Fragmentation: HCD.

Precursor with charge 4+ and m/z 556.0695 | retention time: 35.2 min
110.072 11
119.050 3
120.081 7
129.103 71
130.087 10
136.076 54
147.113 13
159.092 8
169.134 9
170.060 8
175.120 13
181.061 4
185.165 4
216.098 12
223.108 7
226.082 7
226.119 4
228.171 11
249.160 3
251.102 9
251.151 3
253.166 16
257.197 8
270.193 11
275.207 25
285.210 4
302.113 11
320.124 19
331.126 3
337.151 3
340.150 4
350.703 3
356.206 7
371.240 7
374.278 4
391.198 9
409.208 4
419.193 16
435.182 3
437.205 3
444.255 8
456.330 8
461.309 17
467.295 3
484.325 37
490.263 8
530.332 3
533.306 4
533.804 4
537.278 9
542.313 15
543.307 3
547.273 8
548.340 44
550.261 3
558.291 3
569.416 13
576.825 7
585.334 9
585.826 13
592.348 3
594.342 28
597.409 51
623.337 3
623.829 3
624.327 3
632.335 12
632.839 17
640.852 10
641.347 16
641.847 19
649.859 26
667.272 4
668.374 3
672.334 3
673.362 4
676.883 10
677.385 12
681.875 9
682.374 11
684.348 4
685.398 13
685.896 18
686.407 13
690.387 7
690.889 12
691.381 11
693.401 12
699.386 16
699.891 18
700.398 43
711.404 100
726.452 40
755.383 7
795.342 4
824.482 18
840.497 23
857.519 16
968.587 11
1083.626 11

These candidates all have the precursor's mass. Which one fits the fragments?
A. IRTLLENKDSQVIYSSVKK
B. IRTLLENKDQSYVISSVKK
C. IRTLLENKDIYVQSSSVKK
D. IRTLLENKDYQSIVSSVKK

A - IRTLLENKDSQVIYSSVKK.

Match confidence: 0.99
Annotated peaks: {"147.113": "y_1", "275.207": "y_2", "374.278": "y_3", "461.309": "y_4", "548.340": "y_5", "711.404": "y_6", "356.206": "y_6++", "824.482": "y_7", "691.381": "y_12++", "270.193": "b_2", "371.240": "b_3", "484.325": "b_4", "597.409": "b_5", "726.452": "b_6", "840.497": "b_7", "968.587": "b_8", "1083.626": "b_9", "542.313": "b_9++", "585.826": "b_10++", "649.859": "b_11++", "699.386": "b_12++", "129.103": "y_1-H2O", "130.087": "y_1-NH3", "257.197": "y_2-H2O", "530.332": "y_5-H2O", "693.401": "y_6-H2O", "253.166": "b_2-NH3", "467.295": "b_4-NH3", "533.306": "b_9-H2O++", "533.804": "b_9-NH3++", "576.825": "b_10-H2O++", "640.852": "b_11-H2O++", "641.347": "b_11-NH3++", "690.387": "b_12-H2O++", "456.330": "a_4", "569.416": "a_5", "216.098": "internal SQ", "223.108": "internal YS-CO", "228.171": "internal VK", "251.102": "internal YS", "331.126": "internal DSQ", "437.205": "internal YSSV", "136.076": "Y immonium", "641.847": "b_11-NH3++ M+1", "690.889": "b_12-H2O++ M+1", "699.891": "b_12++ M+1"}